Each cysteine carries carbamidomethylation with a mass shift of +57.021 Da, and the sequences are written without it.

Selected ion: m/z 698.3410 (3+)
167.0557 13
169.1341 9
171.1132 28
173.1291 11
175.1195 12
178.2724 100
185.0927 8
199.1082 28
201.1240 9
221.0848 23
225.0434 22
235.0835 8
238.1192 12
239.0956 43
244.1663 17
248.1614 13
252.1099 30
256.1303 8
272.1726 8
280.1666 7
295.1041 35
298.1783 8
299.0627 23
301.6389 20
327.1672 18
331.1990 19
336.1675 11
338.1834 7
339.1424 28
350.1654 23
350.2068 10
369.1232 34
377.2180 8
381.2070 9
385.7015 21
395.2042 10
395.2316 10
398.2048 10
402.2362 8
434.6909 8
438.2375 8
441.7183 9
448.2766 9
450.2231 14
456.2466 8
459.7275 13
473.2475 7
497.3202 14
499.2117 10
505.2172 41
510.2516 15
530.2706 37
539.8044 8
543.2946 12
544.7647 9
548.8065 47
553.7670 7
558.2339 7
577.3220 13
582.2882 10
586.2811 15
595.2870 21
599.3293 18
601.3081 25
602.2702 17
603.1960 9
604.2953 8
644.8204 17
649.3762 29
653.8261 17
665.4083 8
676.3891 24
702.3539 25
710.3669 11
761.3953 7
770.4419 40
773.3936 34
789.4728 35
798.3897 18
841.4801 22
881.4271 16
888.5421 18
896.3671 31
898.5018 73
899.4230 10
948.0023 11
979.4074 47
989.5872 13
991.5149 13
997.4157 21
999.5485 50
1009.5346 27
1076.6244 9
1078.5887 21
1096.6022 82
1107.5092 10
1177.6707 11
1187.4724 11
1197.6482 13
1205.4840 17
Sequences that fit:
1. NHSPS(ph)PPVTPTGAAPSLASPK - 90%
2. NHS(ph)PSPPVTPTGAAPSLASPK - 10%
Too few site-determining ions to place the modification firmly.
Mods: phosphorylation on S5
Intensity explained: 47%
Order not shown by the fragments: N1-H2, P4-S5, P6-V8, P15-L17, P20-K21
Explained peaks under the best match: TP-CO internal at 171.1132, VT-CO internal at 173.1291, SP internal at 185.0927, TP internal at 199.1082, VT internal at 201.1240, b2-NH3 at 235.0835, PTG-H2O internal at 238.1192, y2 at 244.1663, b2 at 252.1099, PTG internal at 256.1303, PVT-H2O internal at 280.1666, PVT internal at 298.1783, b6-H3PO4^2 at 301.6389, PTGA internal at 327.1672, y3 at 331.1990, b3 at 339.1424, b7-H3PO4^2 at 350.1654, y7^2 at 350.2068, PPVT internal at 395.2316, PTGAA internal at 398.2048, y4 at 402.2362, b9-H3PO4^2 at 450.2231, PSLAS internal at 456.2466, b9^2 at 499.2117, b5-H3PO4 at 505.2172, y12-H2O^2 at 539.8044, y12^2 at 548.8065, PS(ph)PPV internal at 558.2339, y13^2 at 599.3293, b6-H3PO4 at 602.2702, b5 at 603.1960, y8 at 770.4419, b8-H3PO4 at 798.3897, y9 at 841.4801, b8 at 896.3671, y10 at 898.5018, b9-H2O at 979.4074, b9 at 997.4157, y11 at 999.5485, y12-H2O at 1078.5887, y12 at 1096.6022, y13 at 1197.6482

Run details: Species listed for the study: Saccharomyces cerevisiae and Homo sapiens. Conditions of this sample: extract: phosphopeptides (Fe(III)-IMAC enrichment). The mass spectrometer used for acquisition was Orbitrap Fusion Lumos.